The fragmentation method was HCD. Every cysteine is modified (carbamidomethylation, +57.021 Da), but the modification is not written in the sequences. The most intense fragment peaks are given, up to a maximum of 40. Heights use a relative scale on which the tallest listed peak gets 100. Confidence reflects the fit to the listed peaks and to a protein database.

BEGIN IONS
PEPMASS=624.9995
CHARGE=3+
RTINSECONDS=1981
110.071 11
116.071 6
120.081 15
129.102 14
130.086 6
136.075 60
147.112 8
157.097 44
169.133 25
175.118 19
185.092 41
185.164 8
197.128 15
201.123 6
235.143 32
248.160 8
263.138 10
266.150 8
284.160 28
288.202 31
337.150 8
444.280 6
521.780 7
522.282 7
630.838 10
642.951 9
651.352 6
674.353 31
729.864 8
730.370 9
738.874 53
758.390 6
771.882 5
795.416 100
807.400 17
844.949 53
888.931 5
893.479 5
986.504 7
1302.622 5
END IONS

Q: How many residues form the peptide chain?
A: 16 residues in total.

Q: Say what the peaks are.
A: immonium F 120.081, a2 157.097, internal PV-28 169.133, y1 175.118, b2 185.092, internal PV 197.128, b3-18 266.150, b3 284.160, y2 288.202, y10^2 630.838, y11^2 674.353, y12-18^2 729.864, y12-18^2 iso1 730.370, y12^2 738.874, y13^2 795.416, y14^2 844.949, y15^2 893.479

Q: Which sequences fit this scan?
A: SPVLESPRDLQFSEIR
Probability correct: 99%
Other contenders: none found

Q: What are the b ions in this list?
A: b2 and b3.

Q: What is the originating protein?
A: Putative tenascin-XA (TNXA, Q16473), residues 241 to 256 (other genes whose proteins hold it: 1).

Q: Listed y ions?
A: y1, y2, y10, y11, y12, y13, y14 and y15.

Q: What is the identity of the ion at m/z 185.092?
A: You are looking at b2 at m/z 185.092, which corresponds to the first 2 residues (SP), charge 1+.